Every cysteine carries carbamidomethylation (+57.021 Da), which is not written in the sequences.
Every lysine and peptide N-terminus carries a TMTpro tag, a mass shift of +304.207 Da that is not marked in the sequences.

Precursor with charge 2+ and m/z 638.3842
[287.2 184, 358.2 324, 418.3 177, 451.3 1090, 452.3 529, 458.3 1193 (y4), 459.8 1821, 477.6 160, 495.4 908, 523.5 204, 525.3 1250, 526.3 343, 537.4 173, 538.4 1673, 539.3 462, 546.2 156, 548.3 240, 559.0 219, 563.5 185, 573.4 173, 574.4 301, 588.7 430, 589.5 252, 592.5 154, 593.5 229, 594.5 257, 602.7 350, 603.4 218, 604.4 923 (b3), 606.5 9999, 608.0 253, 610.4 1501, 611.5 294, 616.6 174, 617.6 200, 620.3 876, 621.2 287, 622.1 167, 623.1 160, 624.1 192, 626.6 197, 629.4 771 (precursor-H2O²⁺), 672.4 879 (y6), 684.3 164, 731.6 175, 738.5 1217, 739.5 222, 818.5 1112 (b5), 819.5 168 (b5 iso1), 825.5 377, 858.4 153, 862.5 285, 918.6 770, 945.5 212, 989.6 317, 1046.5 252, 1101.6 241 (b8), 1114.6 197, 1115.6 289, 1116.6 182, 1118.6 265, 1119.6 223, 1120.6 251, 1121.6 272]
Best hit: ALDVN(deam)VALR
Assignment confidence: long shot, 35%
Also possible: nothing close
Measured neutral mass: 1274.754 Da

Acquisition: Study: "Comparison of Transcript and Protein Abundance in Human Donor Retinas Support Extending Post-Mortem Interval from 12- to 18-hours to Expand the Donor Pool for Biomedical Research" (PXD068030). Derived from Homo sapiens. The sample: material: retina (macular punch inferior to fovea); mixed in multiplex: post-mortem interval 12 h and 18 h, 7 donors; fraction: high pH fraction 21% acetonitrile. Enzymatic digestion was performed using trypsin. Acquisition details: instrument Orbitrap Eclipse, fragmentation CID. Expect fragment mass errors of up to 0.5 m/z.